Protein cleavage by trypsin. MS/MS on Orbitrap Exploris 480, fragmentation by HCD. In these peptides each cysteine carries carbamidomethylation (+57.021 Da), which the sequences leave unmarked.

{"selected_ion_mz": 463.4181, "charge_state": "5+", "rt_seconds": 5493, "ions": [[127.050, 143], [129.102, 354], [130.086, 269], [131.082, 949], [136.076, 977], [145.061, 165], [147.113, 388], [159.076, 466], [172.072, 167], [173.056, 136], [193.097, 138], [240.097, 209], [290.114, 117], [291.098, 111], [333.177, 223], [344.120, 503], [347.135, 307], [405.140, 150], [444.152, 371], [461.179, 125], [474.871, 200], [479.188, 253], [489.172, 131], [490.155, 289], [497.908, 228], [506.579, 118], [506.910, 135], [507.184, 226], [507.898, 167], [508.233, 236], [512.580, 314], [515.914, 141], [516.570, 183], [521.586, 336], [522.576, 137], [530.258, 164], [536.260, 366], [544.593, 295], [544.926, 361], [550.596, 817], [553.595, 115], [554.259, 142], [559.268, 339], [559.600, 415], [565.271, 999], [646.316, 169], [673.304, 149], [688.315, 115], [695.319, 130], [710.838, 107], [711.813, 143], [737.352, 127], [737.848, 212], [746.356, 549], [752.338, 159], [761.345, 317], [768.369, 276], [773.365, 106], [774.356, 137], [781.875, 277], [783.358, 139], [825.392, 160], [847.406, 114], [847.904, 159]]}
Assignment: DGNGYISAAELRHVMTNLGEK, carrying a calcium ion in place of two protons (+37.947 Da) at an undetermined site (highly likely)
Neutral mass: 2312.054 Da
Annotation:
129.102	y1-18
130.086	y1-17
136.076	imm Y
145.061	a2
147.113	y1
173.056	b2
333.177	y3
344.120	b4
474.871	b13^3+
479.188	a5
489.172	b5-18
490.155	b5-17
507.184	b5
507.898	b14^3+
508.233	b14^3+ 13C
512.580	y13^3+
536.260	y14^3+
565.271	y15^3+
711.813	b13^2+
752.338	b14-18^2+
761.345	b14^2+
768.369	y13^2+
847.406	y15^2+
847.904	y15^2+ 13C